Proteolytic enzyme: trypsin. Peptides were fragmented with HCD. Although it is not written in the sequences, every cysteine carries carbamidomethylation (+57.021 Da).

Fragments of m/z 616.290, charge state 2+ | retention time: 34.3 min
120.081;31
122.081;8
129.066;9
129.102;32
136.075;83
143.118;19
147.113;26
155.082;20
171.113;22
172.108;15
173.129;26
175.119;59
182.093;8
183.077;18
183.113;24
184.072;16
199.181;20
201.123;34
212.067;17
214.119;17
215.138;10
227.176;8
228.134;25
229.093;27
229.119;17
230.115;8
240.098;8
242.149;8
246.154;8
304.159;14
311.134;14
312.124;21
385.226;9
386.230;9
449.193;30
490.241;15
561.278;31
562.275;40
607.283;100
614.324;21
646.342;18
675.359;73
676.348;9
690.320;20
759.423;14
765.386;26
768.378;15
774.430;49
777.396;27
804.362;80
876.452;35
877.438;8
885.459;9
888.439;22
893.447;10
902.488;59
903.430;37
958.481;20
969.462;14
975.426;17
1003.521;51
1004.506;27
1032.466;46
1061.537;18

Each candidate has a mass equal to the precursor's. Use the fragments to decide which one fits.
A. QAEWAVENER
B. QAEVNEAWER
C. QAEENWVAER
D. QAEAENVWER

B, QAEVNEAWER.

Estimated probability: 0.99
Peaks accounted for:
ion	m/z
parent-H2O 2+	607.283
y6	804.362
y1	175.119
y8	1032.466
y7	903.430
y4	561.278
y5	690.320
b2-NH3	183.077
y3	490.241
a2	172.108
b3-H2O	311.134
y2	304.159
b2-H2O	182.093
Probably co-isolated: NNTQVLINCR/2 at m/z 616.31, with b2 229.093, y3 449.193, y4 562.275, y5 675.359, y6 774.430, y7 902.488